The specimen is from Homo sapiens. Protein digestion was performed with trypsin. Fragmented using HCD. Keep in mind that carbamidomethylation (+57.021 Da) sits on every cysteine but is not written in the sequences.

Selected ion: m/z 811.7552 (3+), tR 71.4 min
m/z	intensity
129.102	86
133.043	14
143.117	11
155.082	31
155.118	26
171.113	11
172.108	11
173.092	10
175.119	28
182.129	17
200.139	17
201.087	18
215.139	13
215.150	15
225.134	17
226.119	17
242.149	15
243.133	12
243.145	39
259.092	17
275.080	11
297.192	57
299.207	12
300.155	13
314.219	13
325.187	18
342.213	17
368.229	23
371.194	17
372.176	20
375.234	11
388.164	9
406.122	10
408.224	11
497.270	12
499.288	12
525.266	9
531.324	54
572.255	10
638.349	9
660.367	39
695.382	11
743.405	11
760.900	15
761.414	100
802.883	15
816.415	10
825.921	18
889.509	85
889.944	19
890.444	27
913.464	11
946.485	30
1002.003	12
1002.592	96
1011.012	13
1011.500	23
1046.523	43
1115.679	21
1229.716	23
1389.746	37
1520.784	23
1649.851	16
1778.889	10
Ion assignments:
761.414,y7
1002.592,y9
889.509,y8
531.324,y5
1046.523,y18++
243.145,b2
660.367,y6
1389.746,y12
946.485,y16++
175.119,y1
890.444,y15++ 13C
1520.784,y13
1229.716,y11
1115.679,y10
372.176,int EIE
889.944,y15++
325.187,b3-NH3
201.087,int AE
225.134,b2-H2O
371.194,int AVAE
226.119,b2-NH3
342.213,b3
259.092,int EE
1649.851,y14
760.900,y13++
215.150,a2
242.149,int AVA
133.043,immonium C(cam)
215.139,int EI-CO
1011.012,y17++
300.155,int VAE
314.219,a3
243.133,int EI
1002.003,y17-H2O++
913.464,b8
143.117,int AV-CO
171.113,int AV
743.405,y7-H2O
172.108,b1
375.234,y3
695.382,y12++
275.080,int CN
173.092,int AE-CO
406.122,int MCN
816.415,y14-H2O++
1778.889,y15
638.349,b6-NH3
525.266,b5-NH3
388.164,int CNI
Interpretation: [Carbamyl]-KAVAEIEEMCNILKTEGVTVR [secure]
Calculated mass: 2432.2403 Da | Precursor mass error: +1.4 ppm | Share of listed intensity explained: 75% | Protein match: Glycine amidinotransferase, mitochondrial (GATM, P50440) | Residues: 122-142 | Organism: Homo sapiens | Order taken from the database: G17-V18, T19-V20